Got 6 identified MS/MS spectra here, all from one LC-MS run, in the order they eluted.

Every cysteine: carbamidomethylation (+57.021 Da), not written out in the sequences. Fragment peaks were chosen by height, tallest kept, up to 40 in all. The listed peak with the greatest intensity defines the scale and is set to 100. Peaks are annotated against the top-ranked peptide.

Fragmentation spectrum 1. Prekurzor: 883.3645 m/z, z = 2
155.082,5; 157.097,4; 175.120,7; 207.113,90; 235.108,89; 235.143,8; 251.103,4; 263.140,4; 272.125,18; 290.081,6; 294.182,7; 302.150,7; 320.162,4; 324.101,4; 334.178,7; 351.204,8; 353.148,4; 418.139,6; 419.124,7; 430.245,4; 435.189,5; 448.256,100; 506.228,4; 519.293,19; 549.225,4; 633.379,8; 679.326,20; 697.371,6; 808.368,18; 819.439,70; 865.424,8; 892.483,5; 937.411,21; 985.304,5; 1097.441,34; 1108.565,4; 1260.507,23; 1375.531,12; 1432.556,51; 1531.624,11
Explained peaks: {"internal PG": 155.082, "internal VG": 157.097, "a2": 207.113, "b2": 235.108, "internal YV-CO": 235.143, "internal YV": 263.140, "internal VGD": 272.125, "internal CE": 290.081, "y2": 294.182, "internal PGF": 302.150, "internal YVG": 320.162, "internal YC": 324.101, "b3": 334.178, "y3": 351.204, "internal CEE": 419.124, "y4-H2O": 430.245, "internal YVGD": 435.189, "y4": 448.256, "b5": 506.228, "y5": 519.293, "y9++": 549.225, "y6": 679.326, "y7": 808.368, "y8": 937.411, "y9": 1097.441, "y10": 1260.507, "y11": 1375.531, "y12": 1432.556, "y13": 1531.624}
Peptide call: AYVGDYCEECAPGFK
Confidence: 99%
Other contenders: nothing close
Chemical formula: C77H108N18O26S2

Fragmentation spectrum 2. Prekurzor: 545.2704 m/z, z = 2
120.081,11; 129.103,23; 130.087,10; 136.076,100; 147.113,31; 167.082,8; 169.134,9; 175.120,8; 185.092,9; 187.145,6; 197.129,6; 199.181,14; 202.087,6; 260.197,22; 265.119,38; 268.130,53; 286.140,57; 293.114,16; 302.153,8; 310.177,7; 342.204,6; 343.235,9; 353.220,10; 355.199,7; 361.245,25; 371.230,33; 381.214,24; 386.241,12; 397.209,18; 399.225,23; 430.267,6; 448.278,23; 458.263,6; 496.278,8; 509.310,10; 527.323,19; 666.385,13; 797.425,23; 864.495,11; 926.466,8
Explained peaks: {"y1-H2O": 129.103, "y1-NH3": 130.087, "imm. Y": 136.076, "y1": 147.113, "a2": 265.119, "b2": 293.114, "internal MGL": 302.153, "y2": 310.177, "y3": 397.209, "y4": 496.278, "y6": 666.385, "y7": 797.425, "y8": 926.466}
Peptide call: YEMGLVSYK
Confidence: 99%
Other contenders: nothing close
Chemical formula: C50H76N10O15S

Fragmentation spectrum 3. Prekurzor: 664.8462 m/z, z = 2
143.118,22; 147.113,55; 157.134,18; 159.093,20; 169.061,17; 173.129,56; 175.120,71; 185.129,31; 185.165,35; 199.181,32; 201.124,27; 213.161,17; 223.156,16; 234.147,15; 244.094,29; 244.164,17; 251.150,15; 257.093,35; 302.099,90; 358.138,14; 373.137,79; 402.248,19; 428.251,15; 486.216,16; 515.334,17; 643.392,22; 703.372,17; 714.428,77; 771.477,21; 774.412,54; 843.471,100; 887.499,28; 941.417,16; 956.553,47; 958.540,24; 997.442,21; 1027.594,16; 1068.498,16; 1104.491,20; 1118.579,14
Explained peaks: {"internal AL-CO": 157.134, "b2-H2O": 169.061, "y1": 175.120, "internal AL": 185.129, "internal GDA": 244.094, "b3": 302.099, "b4": 373.137, "y3": 402.248, "b5": 486.216, "y4": 515.334, "y5": 643.392, "y6": 714.428, "y7": 843.471, "y8": 956.553, "y9": 1027.594}
Peptide call: (+42.01)-SGDALEAQLQVR
Confidence: 99%
Other contenders: nothing close
Chemical formula: C55H93N17O21

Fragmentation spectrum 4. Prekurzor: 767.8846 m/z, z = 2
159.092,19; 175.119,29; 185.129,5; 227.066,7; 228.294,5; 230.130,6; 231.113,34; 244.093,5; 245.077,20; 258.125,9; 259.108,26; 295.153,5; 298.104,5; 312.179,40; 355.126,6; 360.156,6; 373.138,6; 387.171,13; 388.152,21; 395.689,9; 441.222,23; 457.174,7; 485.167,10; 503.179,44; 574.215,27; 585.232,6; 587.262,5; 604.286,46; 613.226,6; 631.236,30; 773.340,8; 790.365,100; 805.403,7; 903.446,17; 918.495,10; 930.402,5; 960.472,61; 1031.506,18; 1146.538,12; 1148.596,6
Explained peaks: {"imm. W": 159.092, "a2": 230.130, "b2": 258.125, "b3": 387.171, "y8": 805.403, "y9": 918.495, "y11": 1148.596}
Peptide call: WAEMVIENIASSGK
Confidence: 90%
Other contenders: nothing close
Chemical formula: C67H107N17O22S

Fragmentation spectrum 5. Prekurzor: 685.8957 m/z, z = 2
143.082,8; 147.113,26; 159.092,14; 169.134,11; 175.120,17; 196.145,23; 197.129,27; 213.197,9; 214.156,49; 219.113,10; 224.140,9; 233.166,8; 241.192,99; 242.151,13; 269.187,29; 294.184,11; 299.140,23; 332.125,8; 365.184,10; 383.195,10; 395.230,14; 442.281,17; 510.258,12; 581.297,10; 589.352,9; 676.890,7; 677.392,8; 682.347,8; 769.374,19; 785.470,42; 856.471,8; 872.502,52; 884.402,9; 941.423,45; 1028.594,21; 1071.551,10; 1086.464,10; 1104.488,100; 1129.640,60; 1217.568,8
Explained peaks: {"y1": 175.120, "a2": 214.156, "b2-H2O": 224.140, "b2": 242.151, "b4-NH3": 383.195, "y4": 442.281, "y5": 589.352, "prec-H2O++": 676.890, "prec-H2O++ isotope": 677.392, "y7": 785.470, "y8": 872.502, "y10": 1028.594, "y11": 1129.640}
Peptide call: QITGVSPVFPLGR
Confidence: 99%
Other contenders: nothing close
Chemical formula: C63H103N17O17

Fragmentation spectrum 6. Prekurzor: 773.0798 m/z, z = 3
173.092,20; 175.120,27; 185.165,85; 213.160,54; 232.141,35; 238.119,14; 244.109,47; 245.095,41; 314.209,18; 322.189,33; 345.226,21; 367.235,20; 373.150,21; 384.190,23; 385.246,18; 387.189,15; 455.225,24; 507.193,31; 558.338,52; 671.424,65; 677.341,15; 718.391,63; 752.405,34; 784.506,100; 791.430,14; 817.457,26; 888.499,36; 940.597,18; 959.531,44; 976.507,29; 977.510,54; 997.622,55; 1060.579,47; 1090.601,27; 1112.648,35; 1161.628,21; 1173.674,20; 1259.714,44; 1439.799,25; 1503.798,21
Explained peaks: {"internal TA": 173.092, "y1": 175.120, "a2": 185.165, "b2": 213.160, "y2": 232.141, "internal PM(+15.99)": 245.095, "b3": 314.209, "y3": 345.226, "b4-H2O": 367.235, "b4": 385.246, "internal TAVD": 387.189, "internal PM(+15.99)FD": 507.193, "y5": 558.338, "y6": 671.424, "y14++": 752.405, "y7": 784.506, "y9": 940.597, "y10": 997.622, "y11": 1112.648, "y12": 1259.714, "y14-CH4SO": 1439.799, "y14": 1503.798}
Peptide call: IVTAVDSQPM(+15.99)FDGGVLINVLGR
Confidence: 99%
Other contenders: nothing close
Chemical formula: C102H169N27O32S

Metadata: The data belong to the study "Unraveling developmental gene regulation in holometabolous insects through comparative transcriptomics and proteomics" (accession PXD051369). Organism of origin: Bombyx mori. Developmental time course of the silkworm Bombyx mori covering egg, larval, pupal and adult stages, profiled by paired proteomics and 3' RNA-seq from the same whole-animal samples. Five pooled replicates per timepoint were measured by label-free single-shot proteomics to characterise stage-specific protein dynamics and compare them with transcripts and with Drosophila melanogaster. Recorded for this sample: material: whole animal; time: pupa, day 3 post-pupation; stage: pupa. Proteolysis was carried out with trypsin. MS2 spectra: HCD, acquired on Orbitrap Exploris 480.